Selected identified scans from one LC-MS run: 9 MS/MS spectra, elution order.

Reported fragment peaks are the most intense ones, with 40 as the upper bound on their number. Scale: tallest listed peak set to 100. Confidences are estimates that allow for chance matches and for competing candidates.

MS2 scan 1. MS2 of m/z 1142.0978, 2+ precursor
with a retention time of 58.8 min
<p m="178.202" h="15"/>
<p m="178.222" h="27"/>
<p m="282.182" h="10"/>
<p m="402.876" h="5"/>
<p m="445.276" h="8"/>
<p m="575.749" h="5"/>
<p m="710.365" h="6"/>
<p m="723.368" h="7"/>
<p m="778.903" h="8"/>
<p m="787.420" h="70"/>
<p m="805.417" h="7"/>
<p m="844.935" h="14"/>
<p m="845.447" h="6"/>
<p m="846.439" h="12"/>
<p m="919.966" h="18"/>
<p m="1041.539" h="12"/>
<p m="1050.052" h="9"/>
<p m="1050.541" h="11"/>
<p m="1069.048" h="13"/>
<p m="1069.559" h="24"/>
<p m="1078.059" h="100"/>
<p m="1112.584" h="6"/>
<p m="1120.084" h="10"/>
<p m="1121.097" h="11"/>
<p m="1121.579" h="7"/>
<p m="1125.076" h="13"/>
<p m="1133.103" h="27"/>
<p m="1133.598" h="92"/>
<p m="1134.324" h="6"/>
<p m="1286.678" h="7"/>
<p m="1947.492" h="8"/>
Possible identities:
  LAPLAEDMRGNLRGNTEGLQK (0.90)
Explained peaks:
  445.276 y4
  846.439 y8
  1286.678 y12
  787.420 y14 2+
  844.935 y15 2+
  1050.052 y19 2+
  282.182 b3
  710.365 b7
  919.966 b17 2+
  1069.048 b20 2+
  778.903 y14-NH3 2+
  1041.539 y19-NH3 2+
  1133.103 p-H2O 2+
  1133.598 p-NH3 2+
  1069.559 b20 2+ M+1

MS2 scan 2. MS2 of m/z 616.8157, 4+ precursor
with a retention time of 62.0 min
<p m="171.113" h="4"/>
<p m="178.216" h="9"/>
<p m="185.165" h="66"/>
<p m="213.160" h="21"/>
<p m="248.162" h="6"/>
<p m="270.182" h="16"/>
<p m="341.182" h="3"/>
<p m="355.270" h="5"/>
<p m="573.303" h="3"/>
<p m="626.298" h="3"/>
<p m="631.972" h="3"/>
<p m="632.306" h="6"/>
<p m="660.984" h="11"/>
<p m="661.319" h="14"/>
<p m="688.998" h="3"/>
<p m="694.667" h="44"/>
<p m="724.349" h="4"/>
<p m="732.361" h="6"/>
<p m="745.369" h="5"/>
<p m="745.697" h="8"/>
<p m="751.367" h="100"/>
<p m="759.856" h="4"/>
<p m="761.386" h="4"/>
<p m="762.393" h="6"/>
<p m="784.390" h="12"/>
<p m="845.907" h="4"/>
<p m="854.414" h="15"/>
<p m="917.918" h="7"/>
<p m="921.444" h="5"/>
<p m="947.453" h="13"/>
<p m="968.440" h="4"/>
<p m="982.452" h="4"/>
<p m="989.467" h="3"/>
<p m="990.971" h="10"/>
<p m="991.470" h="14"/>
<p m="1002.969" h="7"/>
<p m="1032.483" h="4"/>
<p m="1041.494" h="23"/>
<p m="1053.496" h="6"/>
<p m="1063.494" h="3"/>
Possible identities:
  LVGITSWGEGC[+57.0215]ARREQPGVYTK (0.90)
Explained peaks:
  248.162 y2
  761.386 y13 2+
  854.414 y15 2+
  947.453 y16 2+
  631.972 y16 3+
  990.971 y17 2+
  660.984 y17 3+
  1041.494 y18 2+
  694.667 y18 3+
  732.361 y19 3+
  751.367 y20 3+
  784.390 y21 3+
  213.160 b2
  270.182 b3
  845.907 y15-NH3 2+
  982.452 y17-NH3 2+
  1032.483 y18-H2O 2+
  185.165 a2
  171.113 int GI
  632.306 y16 3+ M+1
  661.319 y17 3+ M+1
  991.470 y17 2+ M+1

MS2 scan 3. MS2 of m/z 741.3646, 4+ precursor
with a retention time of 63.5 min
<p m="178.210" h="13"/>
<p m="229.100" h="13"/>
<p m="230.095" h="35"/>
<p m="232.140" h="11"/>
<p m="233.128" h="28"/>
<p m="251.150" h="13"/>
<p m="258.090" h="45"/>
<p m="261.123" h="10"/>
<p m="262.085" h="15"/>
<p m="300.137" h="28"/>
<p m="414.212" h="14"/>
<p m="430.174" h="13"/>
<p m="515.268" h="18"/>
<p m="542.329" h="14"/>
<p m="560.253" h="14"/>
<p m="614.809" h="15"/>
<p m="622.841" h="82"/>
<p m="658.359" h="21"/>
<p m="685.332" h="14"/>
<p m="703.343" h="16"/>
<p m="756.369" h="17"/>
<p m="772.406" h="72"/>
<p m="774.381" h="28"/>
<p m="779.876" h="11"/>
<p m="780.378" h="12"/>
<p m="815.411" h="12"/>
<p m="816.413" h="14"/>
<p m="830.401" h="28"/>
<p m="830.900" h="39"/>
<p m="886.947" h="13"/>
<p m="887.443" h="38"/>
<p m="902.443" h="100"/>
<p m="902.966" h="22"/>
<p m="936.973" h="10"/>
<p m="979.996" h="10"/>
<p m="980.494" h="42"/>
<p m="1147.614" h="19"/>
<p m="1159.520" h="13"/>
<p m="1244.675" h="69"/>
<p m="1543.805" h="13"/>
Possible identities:
  IHYTSTAQPC[+57.0215]PYPMAPPNGHLSPVQAK (0.90)
Explained peaks:
  542.329 y5
  1147.614 y11
  1244.675 y12
  622.841 y12 2+
  658.359 y13 2+
  1543.805 y15
  772.406 y15 2+
  251.150 b2
  414.212 b3
  515.268 b4
  703.343 b6
  774.381 b7
  902.443 b8
  1159.520 b10
  685.332 b6-H2O
  756.369 b7-H2O
  229.100 int PM
  230.095 int PC[+57.0215]-CO
  233.128 int PY-CO
  258.090 int PC[+57.0215]
  261.123 int PY
  300.137 int PMA
  560.253 int PYPMA

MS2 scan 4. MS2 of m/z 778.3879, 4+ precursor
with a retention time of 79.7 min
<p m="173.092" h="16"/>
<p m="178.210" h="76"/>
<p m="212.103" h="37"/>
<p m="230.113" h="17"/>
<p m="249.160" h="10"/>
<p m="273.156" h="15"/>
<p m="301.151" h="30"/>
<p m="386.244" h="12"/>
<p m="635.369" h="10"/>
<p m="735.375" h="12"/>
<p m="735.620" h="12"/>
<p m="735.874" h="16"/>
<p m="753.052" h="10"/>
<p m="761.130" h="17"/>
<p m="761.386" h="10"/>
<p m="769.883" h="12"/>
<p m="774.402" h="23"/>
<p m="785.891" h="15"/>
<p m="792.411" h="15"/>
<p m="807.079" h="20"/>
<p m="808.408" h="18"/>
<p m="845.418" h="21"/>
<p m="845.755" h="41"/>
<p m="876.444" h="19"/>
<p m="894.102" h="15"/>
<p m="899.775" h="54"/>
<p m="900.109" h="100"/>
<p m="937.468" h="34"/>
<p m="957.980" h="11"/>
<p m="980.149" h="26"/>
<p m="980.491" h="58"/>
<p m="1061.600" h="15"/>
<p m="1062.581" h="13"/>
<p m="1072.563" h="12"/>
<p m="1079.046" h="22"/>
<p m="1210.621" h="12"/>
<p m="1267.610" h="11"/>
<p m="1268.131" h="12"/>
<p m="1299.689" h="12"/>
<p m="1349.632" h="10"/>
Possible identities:
  ATGALYDYVNKYHWEHTGLTLREASSK (0.90)
Explained peaks:
  1061.600 y10
  1299.689 y12
  876.444 y15 2+
  957.980 y16 2+
  1079.046 y18 2+
  807.079 y20 3+
  1267.610 y21 2+
  845.418 y21 3+
  899.775 y22 3+
  937.468 y23 3+
  980.149 y25 3+
  173.092 b2
  230.113 b3
  301.151 b4
  212.103 b3-H2O
  273.156 a4
  845.755 y21 3+ M+1
  900.109 y22 3+ M+1
  980.491 y25 3+ M+1

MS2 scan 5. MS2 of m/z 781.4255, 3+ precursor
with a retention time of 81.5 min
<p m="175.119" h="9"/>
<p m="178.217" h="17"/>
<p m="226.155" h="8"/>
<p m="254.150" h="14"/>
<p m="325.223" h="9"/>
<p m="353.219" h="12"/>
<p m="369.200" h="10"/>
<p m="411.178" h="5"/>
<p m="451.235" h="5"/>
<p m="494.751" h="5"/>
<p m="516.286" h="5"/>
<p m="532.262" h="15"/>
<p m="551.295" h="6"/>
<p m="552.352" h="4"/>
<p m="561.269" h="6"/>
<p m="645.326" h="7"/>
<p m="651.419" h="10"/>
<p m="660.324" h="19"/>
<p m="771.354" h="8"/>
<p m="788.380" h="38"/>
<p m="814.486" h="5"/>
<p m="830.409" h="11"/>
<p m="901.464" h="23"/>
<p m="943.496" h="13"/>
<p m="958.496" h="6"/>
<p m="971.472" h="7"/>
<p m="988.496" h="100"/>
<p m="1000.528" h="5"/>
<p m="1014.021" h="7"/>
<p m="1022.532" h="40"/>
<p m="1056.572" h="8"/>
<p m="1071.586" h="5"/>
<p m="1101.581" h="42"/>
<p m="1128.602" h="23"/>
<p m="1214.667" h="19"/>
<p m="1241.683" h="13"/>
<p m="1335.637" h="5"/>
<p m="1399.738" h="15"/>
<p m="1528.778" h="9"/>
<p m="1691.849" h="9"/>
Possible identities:
  GLKPGVVYEGQLISIQQYGHR (0.99)
Explained peaks:
  175.119 y1
  369.200 y3
  532.262 y4
  660.324 y5
  788.380 y6
  901.464 y7
  451.235 y7 2+
  988.496 y8
  494.751 y8 2+
  1101.581 y9
  551.295 y9 2+
  1214.667 y10
  1399.738 y12
  1528.778 y13
  1691.849 y14
  1022.532 y18 2+
  552.352 b6
  651.419 b7
  814.486 b8
  1128.602 b11
  1241.683 b12
  771.354 y6-NH3
  971.472 y8-NH3
  1014.021 y18-NH3 2+
  226.155 int KP
  254.150 int PGV
  353.219 int PGVV
  645.326 int PGVVYE

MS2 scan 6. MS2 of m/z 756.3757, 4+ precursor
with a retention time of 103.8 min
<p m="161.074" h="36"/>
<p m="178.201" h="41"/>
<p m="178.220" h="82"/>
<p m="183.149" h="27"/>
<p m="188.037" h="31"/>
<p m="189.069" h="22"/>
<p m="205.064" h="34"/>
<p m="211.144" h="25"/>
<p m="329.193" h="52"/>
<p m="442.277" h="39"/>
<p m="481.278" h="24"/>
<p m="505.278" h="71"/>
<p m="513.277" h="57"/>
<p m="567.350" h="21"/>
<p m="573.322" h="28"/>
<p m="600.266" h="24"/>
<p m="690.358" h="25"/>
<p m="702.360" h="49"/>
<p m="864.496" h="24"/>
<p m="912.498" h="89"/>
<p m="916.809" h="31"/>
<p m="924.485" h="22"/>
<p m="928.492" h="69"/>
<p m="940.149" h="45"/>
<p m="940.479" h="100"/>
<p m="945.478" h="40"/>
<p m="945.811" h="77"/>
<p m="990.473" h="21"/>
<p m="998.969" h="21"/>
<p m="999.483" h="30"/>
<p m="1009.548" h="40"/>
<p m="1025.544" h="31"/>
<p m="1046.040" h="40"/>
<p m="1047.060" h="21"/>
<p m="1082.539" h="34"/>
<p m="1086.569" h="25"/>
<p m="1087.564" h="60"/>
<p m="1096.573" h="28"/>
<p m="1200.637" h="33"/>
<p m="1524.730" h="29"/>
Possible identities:
  GM[+15.9949]ADQDGLKPIIDKPSEDSPPLEMLGPR (0.90)
Explained peaks:
  329.193 y3
  442.277 y4
  573.322 y5
  702.360 y6
  912.498 y8
  1009.548 y9
  505.278 y9 2+
  1096.573 y10
  1524.730 y14
  1046.040 y19 2+
  940.149 y26 3+
  205.064 b2
  998.969 b19-NH3 2+
  567.350 int PIIDK
  940.479 y26 3+ M+1

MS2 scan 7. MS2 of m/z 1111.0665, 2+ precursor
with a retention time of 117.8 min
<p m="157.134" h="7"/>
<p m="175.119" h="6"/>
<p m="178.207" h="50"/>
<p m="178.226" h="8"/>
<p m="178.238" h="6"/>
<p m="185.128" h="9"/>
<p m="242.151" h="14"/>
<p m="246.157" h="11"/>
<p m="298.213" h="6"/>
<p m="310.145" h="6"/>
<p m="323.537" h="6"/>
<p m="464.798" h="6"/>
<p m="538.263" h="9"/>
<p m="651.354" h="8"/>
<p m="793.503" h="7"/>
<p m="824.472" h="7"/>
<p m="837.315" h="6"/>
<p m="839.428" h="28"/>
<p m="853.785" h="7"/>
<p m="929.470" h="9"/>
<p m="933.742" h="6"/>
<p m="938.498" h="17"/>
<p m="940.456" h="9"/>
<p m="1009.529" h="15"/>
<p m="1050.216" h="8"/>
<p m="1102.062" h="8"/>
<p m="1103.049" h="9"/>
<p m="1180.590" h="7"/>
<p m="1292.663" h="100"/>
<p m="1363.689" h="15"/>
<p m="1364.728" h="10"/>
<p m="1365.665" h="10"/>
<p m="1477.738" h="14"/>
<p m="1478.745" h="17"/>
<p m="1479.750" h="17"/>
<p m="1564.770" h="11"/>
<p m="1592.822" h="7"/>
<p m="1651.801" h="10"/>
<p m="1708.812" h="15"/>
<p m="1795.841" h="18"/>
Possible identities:
  AILQSGSSNAPWAVTSLYEAR (0.99)
Explained peaks:
  175.119 y1
  246.157 y2
  538.263 y4
  651.354 y5
  839.428 y7
  938.498 y8
  1009.529 y9
  1292.663 y11
  1363.689 y12
  1477.738 y13
  1564.770 y14
  1651.801 y15
  1708.812 y16
  1795.841 y17
  185.128 b2
  298.213 b3
  929.470 b10
  1365.665 b14-NH3
  157.134 a2
  1102.062 p-H2O 2+
  242.151 int LQ
  1478.745 y13 M+1
  1479.750 y13 M+2

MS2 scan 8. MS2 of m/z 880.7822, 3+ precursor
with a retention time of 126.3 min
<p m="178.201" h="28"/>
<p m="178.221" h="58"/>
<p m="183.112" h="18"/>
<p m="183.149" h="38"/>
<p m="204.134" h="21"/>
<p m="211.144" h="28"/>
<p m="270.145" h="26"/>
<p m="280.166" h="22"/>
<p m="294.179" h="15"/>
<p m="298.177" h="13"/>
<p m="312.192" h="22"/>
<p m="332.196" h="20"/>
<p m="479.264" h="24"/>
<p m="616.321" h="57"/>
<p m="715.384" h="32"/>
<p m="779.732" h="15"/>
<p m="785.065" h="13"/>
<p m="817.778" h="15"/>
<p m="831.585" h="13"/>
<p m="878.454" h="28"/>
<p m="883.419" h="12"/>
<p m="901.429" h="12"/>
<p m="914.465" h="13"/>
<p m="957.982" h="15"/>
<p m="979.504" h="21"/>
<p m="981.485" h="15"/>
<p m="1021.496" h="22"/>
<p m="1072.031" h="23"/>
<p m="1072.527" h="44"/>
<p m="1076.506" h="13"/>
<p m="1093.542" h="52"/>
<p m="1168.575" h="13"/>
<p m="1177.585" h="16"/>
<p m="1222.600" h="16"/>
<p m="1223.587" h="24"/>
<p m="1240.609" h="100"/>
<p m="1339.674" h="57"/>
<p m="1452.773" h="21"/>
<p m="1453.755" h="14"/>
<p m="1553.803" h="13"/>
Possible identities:
  ISSPLTGASADSTLVFNTYVHFQGK (0.99)
Explained peaks:
  204.134 y2
  332.196 y3
  479.264 y4
  616.321 y5
  715.384 y6
  878.454 y7
  979.504 y8
  1093.542 y9
  1240.609 y10
  1339.674 y11
  1452.773 y12
  1553.803 y13
  1021.496 y19 2+
  1072.031 y20 2+
  785.065 y22 3+
  1076.506 y9-NH3
  1222.600 y10-H2O
  1223.587 y10-NH3
  1168.575 y22-NH3 2+
  183.112 b2-H2O
  270.145 b3-H2O
  1072.527 b21-H2O 2+
  183.149 int PL-CO
  211.144 int PL
  280.166 int SPL-H2O
  294.179 int PLT-H2O
  298.177 int SPL
  312.192 int PLT

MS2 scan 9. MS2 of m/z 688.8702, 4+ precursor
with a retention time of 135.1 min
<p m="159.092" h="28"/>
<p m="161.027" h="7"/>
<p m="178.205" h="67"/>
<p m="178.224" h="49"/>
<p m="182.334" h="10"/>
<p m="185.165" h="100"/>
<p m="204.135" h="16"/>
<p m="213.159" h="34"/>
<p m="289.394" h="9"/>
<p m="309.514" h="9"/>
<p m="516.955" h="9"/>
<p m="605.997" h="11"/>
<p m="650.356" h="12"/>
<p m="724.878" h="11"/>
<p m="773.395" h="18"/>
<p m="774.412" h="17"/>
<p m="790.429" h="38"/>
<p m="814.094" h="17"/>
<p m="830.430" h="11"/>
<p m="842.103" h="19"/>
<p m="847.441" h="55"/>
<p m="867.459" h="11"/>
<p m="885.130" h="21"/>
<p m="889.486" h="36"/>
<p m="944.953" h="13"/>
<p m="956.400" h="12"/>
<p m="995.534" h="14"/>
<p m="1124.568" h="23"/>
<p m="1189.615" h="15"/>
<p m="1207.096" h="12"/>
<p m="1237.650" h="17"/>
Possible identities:
  VLTGNPRLDLQEINNWVQAQMKGK (0.90)
Explained peaks:
  204.135 y2
  790.429 y7
  889.486 y8
  1189.615 y10
  773.395 y13 2+
  847.441 y22 3+
  885.130 y23 3+
  213.159 b2
  830.430 b15-H2O 2+
  185.165 a2
  159.092 imm. W

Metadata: Sample species: Macaca mulatta. High Select depletion of abundant plasma proteins, detergent-cocktail extraction, precipitation and on-pellet trypsin digestion (SEPOD); nano-LC on 65 cm CSH C18 column, 180 min gradient, Orbitrap Fusion Lumos DDA, 240k MS1, HCD MS2 in Orbitrap. The sample: material: depleted plasma; health: cortical injury of primary motor cortex; time: 14 days after injury (before second infusion). Cleavage enzyme: trypsin. MS2 spectra: HCD, acquired on Orbitrap Fusion Lumos.